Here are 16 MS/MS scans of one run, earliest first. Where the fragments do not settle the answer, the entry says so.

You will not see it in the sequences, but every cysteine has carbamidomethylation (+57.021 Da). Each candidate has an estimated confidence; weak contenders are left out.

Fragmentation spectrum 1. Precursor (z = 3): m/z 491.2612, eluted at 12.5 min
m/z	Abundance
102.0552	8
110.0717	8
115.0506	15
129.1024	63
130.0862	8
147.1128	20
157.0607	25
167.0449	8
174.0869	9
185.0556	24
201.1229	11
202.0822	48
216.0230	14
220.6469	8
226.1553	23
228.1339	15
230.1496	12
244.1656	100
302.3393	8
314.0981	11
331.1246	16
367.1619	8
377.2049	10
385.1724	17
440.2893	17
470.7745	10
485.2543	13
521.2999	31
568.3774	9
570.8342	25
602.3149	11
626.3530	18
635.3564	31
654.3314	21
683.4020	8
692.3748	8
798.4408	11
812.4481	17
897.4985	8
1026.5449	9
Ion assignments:
244.1656: y2
129.1024: y1-H2O
202.0822: b2
635.3564: y11++
521.2999: y9++
570.8342: y10++
185.0556: b2-NH3
226.1553: y2-H2O
654.3314: b12-NH3++
147.1128: y1
626.3530: y11-H2O++
440.2893: y4
812.4481: y7
331.1246: b3
485.2543: prec-NH3+++
230.1496: int. TK
201.1229: int. VT
314.0981: b3-NH3
470.7745: y8++
174.0869: a2
568.3774: y5
130.0862: y1-NH3
220.6469: y4++
683.4020: y6
102.0552: imm E
692.3748: y12++
Leading candidate: SNEVTKEDKPVPK with an M+1 precursor
Estimated confidence: 0.90
Alternatives: none found

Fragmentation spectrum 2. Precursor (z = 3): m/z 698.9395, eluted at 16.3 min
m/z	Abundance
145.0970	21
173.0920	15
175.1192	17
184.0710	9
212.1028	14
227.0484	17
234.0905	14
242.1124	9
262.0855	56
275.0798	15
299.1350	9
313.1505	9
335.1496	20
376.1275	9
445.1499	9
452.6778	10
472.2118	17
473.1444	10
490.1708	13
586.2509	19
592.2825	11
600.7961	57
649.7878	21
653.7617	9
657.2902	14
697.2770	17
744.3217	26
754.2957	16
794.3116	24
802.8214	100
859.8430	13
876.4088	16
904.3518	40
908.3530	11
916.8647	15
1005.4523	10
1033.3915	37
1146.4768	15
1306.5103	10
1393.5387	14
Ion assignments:
802.8214: y13++
262.0855: b2
904.3518: y7
1033.3915: y8
744.3217: y6
794.3116: y13-NH3++
335.1496: y2
586.2509: y4
175.1192: y1
472.2118: y3
697.2770: y11++
754.2957: y12++
275.0798: int. CN
916.8647: y15++
1146.4768: y9
234.0905: a2
657.2902: y5
212.1028: int. NP
1393.5387: y11
490.1708: b4
859.8430: y14++
908.3530: y15-NH3++
1306.5103: y10
452.6778: y7++
473.1444: b4-NH3
376.1275: b3
299.1350: int. PNS
653.7617: y10++
Leading candidate: TCNNPNSCLECSANHCR with an M+1 precursor
Estimated confidence: 0.99
Alternatives: none found

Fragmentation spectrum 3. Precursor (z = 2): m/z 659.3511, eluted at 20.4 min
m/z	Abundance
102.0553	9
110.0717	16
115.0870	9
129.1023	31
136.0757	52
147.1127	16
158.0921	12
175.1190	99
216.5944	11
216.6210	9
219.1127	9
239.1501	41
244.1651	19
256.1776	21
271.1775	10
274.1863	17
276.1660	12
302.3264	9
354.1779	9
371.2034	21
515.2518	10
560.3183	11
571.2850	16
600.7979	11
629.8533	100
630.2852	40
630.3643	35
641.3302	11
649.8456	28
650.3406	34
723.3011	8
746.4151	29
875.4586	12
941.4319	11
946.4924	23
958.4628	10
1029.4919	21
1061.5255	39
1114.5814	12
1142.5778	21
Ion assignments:
175.1190: y1
239.1501: b2-NH3
1061.5255: y10
650.3406: prec-NH3++
746.4151: y7
649.8456: prec-H2O++
946.4924: y9
256.1776: b2
1029.4919: b10
1142.5778: b11
371.2034: b3
571.2850: b5
158.0921: y1-NH3
1114.5814: a11
875.4586: y8
941.4319: b9-NH3
600.7979: y11-NH3++
560.3183: y5
958.4628: b9
515.2518: b10++
271.1775: y2-NH3
354.1779: b3-NH3
102.0553: imm E
Leading candidate: VRDAESVSNALR with an M+1 precursor
Estimated confidence: 0.99
Alternatives: none found

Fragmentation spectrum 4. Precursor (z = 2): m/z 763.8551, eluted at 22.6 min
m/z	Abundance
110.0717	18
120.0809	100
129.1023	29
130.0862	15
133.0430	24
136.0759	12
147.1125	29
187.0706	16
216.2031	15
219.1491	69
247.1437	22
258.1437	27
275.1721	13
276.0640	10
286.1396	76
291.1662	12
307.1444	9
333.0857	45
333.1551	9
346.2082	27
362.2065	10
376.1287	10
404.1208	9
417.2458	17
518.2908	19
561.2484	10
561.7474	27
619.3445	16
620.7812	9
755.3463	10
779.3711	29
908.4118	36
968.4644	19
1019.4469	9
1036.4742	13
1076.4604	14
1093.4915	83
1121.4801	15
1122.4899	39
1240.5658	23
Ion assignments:
120.0809: imm F
147.1125: y1
129.1023: y1-H2O
133.0430: imm C(cam)
110.0717: imm H
130.0862: y1-NH3
291.1662: y3
755.3463: prec-NH3++
362.2065: y4
Leading candidate: NFEHCLHQVASGK
Estimated confidence: 0.45
Alternatives: none found

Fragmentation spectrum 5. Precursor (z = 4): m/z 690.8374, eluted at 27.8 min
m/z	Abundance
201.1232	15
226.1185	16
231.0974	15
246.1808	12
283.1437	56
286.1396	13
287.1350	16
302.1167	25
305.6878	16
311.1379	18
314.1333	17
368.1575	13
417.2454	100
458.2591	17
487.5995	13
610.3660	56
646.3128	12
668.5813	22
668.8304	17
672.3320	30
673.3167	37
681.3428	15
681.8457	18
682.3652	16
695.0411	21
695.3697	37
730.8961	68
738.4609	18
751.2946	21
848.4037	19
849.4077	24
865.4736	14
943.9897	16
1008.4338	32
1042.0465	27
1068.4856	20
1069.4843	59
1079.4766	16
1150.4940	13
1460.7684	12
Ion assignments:
730.8961: y13++
610.3660: y5
695.3697: y19+++ 13C
1042.0465: y19++
695.0411: y19+++
738.4609: y6
314.1333: b3
305.6878: y5++
943.9897: y17++
682.3652: y12++
286.1396: a3
487.5995: y13+++
1460.7684: y13
Leading candidate: SPENSCPVTTSHPPQVDADKPQIPR with an M+3 precursor
Estimated confidence: 0.80
Alternatives: SPEN[+0.9840]SCPVTTSHPPQVDADKPQIPR with an M+2 precursor (0.10)

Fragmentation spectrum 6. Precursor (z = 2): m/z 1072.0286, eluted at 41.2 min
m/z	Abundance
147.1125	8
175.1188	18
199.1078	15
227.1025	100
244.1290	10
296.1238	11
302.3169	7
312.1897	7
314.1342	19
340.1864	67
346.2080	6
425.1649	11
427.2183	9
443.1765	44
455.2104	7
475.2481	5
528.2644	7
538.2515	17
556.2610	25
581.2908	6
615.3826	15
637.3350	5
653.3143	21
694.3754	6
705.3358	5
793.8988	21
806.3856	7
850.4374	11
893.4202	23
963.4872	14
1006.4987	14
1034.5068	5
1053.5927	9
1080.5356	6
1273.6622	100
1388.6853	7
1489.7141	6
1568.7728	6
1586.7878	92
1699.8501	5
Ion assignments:
227.1025: int. PE
1273.6622: y12
1586.7878: y15
340.1864: int. PEL
443.1765: b4
556.2610: b5
893.4202: y8
793.8988: y15++
653.3143: b6
314.1342: b3
538.2515: b5-H2O
199.1078: int. TP
1006.4987: y9
963.4872: y18++
425.1649: b4-H2O
850.4374: y16++
296.1238: b3-H2O
427.2183: int. LPTD
147.1125: y1
1388.6853: y13
312.1897: int. LPT
528.2644: a5
806.3856: y7
346.2080: y3
1568.7728: y15-H2O
581.2908: int. PTDPGL
705.3358: y6
637.3350: y12++
475.2481: y4
Leading candidate: DTPELPTDPGLLSTTEEAQK with an M+1 precursor
Estimated confidence: 0.99
Alternatives: none found

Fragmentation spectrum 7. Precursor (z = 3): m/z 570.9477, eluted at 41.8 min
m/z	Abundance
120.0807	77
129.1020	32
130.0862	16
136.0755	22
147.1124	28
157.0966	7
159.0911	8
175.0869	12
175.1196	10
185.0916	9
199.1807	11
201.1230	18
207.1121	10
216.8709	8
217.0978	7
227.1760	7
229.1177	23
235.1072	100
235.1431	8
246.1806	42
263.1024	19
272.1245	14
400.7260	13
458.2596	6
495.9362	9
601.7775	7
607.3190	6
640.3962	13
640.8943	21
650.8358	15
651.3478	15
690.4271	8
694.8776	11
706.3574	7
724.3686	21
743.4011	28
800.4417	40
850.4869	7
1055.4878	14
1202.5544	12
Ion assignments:
235.1072: a2
120.0807: imm F
246.1806: y2
129.1020: y1-H2O
147.1124: y1
724.3686: y12++
263.1024: b2
130.0862: y1-NH3
650.8358: y11++
607.3190: y10++
458.2596: y4
Leading candidate: DFFSFDSHRLPDVK with an M+1 precursor
Estimated confidence: 0.90
Alternatives: none found

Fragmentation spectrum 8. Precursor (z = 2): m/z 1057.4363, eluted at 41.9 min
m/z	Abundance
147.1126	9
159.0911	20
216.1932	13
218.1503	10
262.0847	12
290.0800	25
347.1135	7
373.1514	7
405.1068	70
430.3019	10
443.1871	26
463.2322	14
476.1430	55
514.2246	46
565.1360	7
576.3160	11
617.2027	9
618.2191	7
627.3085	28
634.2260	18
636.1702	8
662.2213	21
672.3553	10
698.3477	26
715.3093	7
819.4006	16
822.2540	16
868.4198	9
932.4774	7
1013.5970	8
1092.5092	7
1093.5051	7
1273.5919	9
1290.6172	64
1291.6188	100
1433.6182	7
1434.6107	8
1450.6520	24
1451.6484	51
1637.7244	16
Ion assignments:
1291.6188: y11 13C
405.1068: b3
1290.6172: y11
476.1430: b4
1451.6484: y12 13C
290.0800: b2
1450.6520: y12
662.2213: b5
159.0911: imm W
634.2260: a5
822.2540: b6
819.4006: y7
463.2322: y4
262.0847: a2
576.3160: y5
218.1503: y2
147.1126: y1
1273.5919: y11-NH3
1434.6107: y12-NH3 13C
373.1514: int. DAW
1433.6182: y12-NH3
1093.5051: y9 13C
1092.5092: y9
347.1135: int. WC
715.3093: int. PTCINE
932.4774: y8
Leading candidate: CEDAWCPTCINELNMAK with an M+2 precursor
Estimated confidence: 0.99
Alternatives: none found

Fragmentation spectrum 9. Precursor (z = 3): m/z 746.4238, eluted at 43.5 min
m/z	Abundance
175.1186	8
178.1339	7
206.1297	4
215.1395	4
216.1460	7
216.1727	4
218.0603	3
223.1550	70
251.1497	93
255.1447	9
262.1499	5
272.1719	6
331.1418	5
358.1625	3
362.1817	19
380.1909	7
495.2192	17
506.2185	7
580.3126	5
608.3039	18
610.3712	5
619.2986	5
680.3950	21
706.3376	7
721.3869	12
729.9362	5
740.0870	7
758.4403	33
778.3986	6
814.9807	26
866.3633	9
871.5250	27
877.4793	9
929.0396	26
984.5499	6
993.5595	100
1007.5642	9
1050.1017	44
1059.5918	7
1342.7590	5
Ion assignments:
993.5595: y19++
251.1497: b2
223.1550: a2
1050.1017: y20++
758.4403: y15++
871.5250: y17++
929.0396: y18++
814.9807: y16++
680.3950: y13++
362.1817: b3-H2O
608.3039: b5
495.2192: b4
721.3869: b6
877.4793: b8
255.1447: y2-NH3
1007.5642: y10
175.1186: y1
740.0870: prec-H2O+++
380.1909: b3
984.5499: y19-H2O++
272.1719: y2
580.3126: a5
1342.7590: y13-NH3
729.9362: y14++
610.3712: y6
358.1625: int. LED
Leading candidate: HLEDLLGVPVRPSVNPGALPR with an M+1 precursor
Estimated confidence: 0.99
Alternatives: none found

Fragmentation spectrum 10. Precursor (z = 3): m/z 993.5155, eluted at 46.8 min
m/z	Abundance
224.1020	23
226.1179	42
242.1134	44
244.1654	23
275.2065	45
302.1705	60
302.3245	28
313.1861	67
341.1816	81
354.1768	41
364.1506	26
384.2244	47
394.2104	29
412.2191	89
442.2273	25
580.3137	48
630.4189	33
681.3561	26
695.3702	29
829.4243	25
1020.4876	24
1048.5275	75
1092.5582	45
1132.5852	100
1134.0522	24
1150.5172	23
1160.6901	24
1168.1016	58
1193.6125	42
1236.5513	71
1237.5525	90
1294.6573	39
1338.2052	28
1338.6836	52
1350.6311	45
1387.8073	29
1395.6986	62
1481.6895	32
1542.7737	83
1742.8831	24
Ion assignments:
1132.5852: y20++
412.2191: int. PSGVA
1542.7737: y13
341.1816: int. PSGV
1048.5275: y18++
1395.6986: y12
302.1705: b3
1168.1016: y21++
275.2065: y2
1092.5582: y9
242.1134: int. PSG
1193.6125: y10
226.1179: int. PQ
354.1768: int. PQQ
1294.6573: y11
630.4189: y5
695.3702: b8-H2O
394.2104: int. PAPQ
1338.2052: y25++
1742.8831: y15
224.1020: int. PSG-H2O
Leading candidate: SITPSGVAPAPQQSIFTTTSMEDELIKK with an M+2 precursor
Estimated confidence: 0.90
Alternatives: none found

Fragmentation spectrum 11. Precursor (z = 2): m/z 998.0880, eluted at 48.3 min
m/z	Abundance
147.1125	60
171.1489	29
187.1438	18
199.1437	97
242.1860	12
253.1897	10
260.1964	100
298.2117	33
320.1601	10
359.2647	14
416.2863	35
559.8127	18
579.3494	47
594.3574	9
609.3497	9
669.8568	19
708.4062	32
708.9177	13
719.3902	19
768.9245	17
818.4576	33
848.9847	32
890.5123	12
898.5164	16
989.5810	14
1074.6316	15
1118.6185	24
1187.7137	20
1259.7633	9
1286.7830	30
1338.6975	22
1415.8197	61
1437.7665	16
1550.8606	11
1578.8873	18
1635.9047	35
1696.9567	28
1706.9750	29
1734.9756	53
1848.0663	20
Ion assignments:
260.1964: y2
199.1437: b2
1415.8197: b13
147.1125: y1
1734.9756: b16
579.3494: b6
416.2863: y4
1635.9047: b15
298.2117: b3
818.4576: b15++
848.9847: y15++
1286.7830: b12
1706.9750: a16
171.1489: a2
1696.9567: y15
1187.7137: b11
1848.0663: b17
1578.8873: b14
898.5164: y16++
1074.6316: b10
359.2647: y3
242.1860: y2-H2O
320.1601: int. YGV
594.3574: b11++
Leading candidate: VVVPSPRPLEIVEYGVIK with an M+1 precursor
Estimated confidence: 0.99
Alternatives: none found

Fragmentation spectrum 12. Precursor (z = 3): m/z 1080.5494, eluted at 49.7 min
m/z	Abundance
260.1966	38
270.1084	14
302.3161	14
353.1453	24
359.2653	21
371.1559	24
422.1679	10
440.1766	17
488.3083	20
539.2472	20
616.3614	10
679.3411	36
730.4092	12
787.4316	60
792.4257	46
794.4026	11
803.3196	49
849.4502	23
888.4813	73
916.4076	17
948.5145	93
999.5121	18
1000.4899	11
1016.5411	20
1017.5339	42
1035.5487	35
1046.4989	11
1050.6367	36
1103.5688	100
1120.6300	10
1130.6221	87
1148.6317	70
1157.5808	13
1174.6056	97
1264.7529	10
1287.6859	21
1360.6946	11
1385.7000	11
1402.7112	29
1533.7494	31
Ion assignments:
1103.5688: y10
1174.6056: y11
948.5145: b9
1130.6221: b11-H2O
888.4813: y8
1148.6317: b11
787.4316: y7
792.4257: b7
1017.5339: b10-H2O
260.1966: y2
679.3411: b6
1035.5487: b10
1533.7494: y14
1402.7112: y13
371.1559: int. PDGT
849.4502: b8
359.2653: y3
1287.6859: y12
1016.5411: y9
488.3083: y4
999.5121: y9-NH3
270.1084: int. PDG
1157.5808: y11-NH3
730.4092: y6
794.4026: b16-H2O++
1385.7000: y13-NH3
1120.6300: a11
616.3614: y5
Leading candidate: ILADHEIGVSLPDGTSVMDIASQTGNQEVIK with an M+2 precursor
Estimated confidence: 0.99
Alternatives: none found

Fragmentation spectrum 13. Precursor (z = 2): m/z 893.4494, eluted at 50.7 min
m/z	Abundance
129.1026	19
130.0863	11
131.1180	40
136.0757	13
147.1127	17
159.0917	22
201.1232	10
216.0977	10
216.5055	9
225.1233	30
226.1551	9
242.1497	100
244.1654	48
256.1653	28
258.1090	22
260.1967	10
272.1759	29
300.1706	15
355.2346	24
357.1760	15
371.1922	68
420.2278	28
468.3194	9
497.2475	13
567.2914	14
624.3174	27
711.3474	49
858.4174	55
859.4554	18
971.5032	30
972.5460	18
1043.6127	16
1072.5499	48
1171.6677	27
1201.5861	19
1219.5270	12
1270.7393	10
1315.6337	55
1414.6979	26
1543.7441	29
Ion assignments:
242.1497: b2
371.1922: b3
858.4174: y7
1315.6337: y11
711.3474: y6
1072.5499: y9
971.5032: y8
225.1233: b2-NH3
1543.7441: y13
420.2278: y3
624.3174: y5
1414.6979: y12
258.1090: int. QE
129.1026: y1-H2O
1201.5861: y10
147.1127: y1
357.1760: int. QEV
567.2914: y4
130.0863: y1-NH3
260.1967: y2
Leading candidate: LQEVNETLFSGFCLK with an M+1 precursor
Estimated confidence: 0.99
Alternatives: none found

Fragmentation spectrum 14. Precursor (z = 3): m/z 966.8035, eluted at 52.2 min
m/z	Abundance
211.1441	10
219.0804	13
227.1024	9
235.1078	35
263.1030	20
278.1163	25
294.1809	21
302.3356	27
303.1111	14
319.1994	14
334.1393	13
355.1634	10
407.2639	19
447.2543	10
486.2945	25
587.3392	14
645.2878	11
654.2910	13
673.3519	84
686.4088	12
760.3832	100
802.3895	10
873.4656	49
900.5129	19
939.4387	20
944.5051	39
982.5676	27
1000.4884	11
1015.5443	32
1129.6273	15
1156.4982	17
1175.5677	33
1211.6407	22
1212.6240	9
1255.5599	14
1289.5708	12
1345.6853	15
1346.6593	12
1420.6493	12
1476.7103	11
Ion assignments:
760.3832: y7
673.3519: y6
873.4656: y8
944.5051: y9
1175.5677: y11
1015.5443: y10
1345.6853: y13
303.1111: int. CAA
319.1994: y3
654.2910: b12++
219.0804: b2
1289.5708: b24++
1420.6493: b13
645.2878: b12-H2O++
1476.7103: y14
447.2543: y4
355.1634: int. PEQ
227.1024: int. PE
Leading candidate: SMEASLKDSEQTIMGLCAALSPEQTAK with an M+2 precursor
Estimated confidence: 0.90
Alternatives: none found

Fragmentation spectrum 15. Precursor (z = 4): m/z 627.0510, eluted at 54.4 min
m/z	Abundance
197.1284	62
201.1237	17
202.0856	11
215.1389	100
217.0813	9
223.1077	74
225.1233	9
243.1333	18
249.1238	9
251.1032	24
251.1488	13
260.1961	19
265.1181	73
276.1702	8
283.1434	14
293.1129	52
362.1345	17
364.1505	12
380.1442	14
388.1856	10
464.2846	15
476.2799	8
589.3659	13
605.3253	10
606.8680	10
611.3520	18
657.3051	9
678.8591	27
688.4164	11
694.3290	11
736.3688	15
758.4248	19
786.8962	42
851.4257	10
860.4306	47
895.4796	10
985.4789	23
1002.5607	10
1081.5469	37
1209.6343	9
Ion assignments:
215.1389: a2
223.1077: int. SY-CO
265.1181: int. YE-CO
293.1129: int. YE
860.4306: y14++
786.8962: y13++
1081.5469: y9
678.8591: y11++
251.1032: int. SY
985.4789: y16++
758.4248: y6
260.1961: y2
243.1333: b2
611.3520: y5
362.1345: int. YES-H2O
464.2846: y4
736.3688: y12++
380.1442: int. YES
364.1505: int. FTD
605.3253: y10++
851.4257: y14-H2O++
895.4796: y7
388.1856: b3-H2O
217.0813: int. ES
1209.6343: y10
249.1238: int. FT
225.1233: b2-H2O
276.1702: int. FK
Leading candidate: EIYESYFTDFKGEHFFGFLK with an M+1 precursor
Estimated confidence: 0.99
Alternatives: none found

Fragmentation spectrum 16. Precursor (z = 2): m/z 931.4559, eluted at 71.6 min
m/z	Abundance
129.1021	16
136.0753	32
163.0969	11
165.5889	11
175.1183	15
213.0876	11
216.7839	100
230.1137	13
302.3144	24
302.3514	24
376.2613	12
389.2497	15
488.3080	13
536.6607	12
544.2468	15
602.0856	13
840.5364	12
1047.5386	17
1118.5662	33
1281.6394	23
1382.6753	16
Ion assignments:
1118.5662: y10
136.0753: imm Y
1281.6394: y11
1047.5386: y9
1382.6753: y12
175.1183: y1
389.2497: y3
213.0876: b2-H2O
Leading candidate: ETFTTYADNQTTVTIR with an M+1 precursor
Estimated confidence: 0.90
Alternatives: none found

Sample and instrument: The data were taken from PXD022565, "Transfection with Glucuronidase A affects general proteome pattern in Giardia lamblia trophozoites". The analysed material came from Giardia duodenalis assemblage B. Experimental condition: strain: WBC6; material: trophozoites; genotype: wild type (untransfected); medium: modified TYI-S-33. The digesting enzyme was trypsin. Instrument = Q Exactive HF; fragmentation = HCD.